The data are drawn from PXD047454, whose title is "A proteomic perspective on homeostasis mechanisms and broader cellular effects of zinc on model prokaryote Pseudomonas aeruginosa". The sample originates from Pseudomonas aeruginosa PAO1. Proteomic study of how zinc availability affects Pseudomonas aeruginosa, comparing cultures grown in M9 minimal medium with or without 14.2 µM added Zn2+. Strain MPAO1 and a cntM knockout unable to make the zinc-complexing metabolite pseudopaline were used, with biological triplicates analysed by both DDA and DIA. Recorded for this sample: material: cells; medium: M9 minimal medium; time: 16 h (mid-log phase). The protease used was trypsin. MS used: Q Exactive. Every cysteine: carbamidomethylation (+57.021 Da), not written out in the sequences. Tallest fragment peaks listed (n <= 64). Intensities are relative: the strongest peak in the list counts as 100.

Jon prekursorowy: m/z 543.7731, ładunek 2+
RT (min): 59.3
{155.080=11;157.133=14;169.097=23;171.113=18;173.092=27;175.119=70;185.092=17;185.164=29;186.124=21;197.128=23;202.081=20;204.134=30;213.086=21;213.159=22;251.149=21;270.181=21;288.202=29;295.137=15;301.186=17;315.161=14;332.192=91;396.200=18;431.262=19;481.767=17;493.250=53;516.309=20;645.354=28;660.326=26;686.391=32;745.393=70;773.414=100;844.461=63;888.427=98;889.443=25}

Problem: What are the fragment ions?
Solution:
* 773.41 = y7
* 175.12 = y1
* 493.25 = y9^2
* 288.20 = y2
* 645.35 = y5
* 516.31 = y4
* 171.11 = a2

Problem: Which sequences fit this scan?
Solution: TPDGAEVELR, very strong, 99%

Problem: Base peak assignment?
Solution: The ion y7 gives the peak at m/z 773.414; it corresponds to the last 7 residues (GAEVELR), charge 1+.

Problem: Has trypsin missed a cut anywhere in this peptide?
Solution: Missed cleavages: none.